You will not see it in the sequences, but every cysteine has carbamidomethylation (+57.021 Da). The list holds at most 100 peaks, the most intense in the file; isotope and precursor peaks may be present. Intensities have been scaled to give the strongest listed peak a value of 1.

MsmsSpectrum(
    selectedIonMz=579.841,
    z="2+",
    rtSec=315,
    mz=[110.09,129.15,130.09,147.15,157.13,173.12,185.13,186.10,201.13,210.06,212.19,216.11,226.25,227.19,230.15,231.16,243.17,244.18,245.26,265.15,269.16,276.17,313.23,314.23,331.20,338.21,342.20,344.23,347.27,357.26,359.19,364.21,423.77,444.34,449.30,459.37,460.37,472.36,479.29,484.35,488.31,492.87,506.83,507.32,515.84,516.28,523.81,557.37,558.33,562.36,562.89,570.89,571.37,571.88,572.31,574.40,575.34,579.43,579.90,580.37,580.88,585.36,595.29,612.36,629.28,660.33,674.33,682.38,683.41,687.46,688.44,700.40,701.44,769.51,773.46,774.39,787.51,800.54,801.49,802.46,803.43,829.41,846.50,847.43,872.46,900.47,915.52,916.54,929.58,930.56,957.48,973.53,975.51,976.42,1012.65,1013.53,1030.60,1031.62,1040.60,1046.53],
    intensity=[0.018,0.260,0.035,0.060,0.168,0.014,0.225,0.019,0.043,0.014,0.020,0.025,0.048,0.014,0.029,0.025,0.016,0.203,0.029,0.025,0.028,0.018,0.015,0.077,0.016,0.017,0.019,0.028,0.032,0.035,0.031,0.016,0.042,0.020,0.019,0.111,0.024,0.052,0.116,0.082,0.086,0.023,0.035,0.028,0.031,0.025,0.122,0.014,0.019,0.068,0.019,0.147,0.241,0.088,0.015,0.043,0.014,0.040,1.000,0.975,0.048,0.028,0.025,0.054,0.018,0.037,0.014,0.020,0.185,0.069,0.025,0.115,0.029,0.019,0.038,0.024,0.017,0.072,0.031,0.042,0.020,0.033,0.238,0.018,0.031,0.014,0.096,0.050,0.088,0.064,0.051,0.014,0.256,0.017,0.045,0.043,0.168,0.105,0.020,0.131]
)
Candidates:
  KTEILDSKPK (confidence 99%)
Mods: none; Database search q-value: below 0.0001; Protein: Uncharacterized protein (Nmar_1396, A9A3N0); Species: Nitrosopumilus maritimus; Residues whose order the peaks leave open: none
Labelled peaks: y_1 147.15, y_2 244.18, y_4 459.37, y_5 574.40, y_6 687.46, y_6²⁺ 344.23, y_7 800.54, y_8 929.58, y_9 1030.60, y_9²⁺ 515.84, b_2 230.15, b_3 359.19, b_4 472.36, b_5 585.36, b_6 700.40, b_7 787.51, b_8 915.52, b_9 1012.65, y_1-H2O 129.15, y_2-H2O 226.25, b_2-H2O 212.19, b_3-NH3 342.20, b_6-H2O 682.38, b_6-NH3 683.41, b_7-H2O 769.51, a_3 331.20, a_4 444.34, parent-H2O²⁺ 570.89, y_4 M+1 460.37, y_5 M+1 575.34, y_6 M+1 688.44, b_6 M+1 701.44, y_7 M+1 801.49, b_8 M+1 916.54, y_8 M+1 930.56, y_9 M+1 1031.62

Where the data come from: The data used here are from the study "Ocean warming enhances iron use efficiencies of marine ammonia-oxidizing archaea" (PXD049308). The sample was obtained from Nitrosopumilus maritimus SCM1. Recorded for this sample: strain: SCM1; material: whole cells; medium: trace metal clean medium with 1 mM ammonia. Protease for the digest: trypsin. The data come from Orbitrap Fusion. The fragment scans are low resolution (about ±0.5 m/z).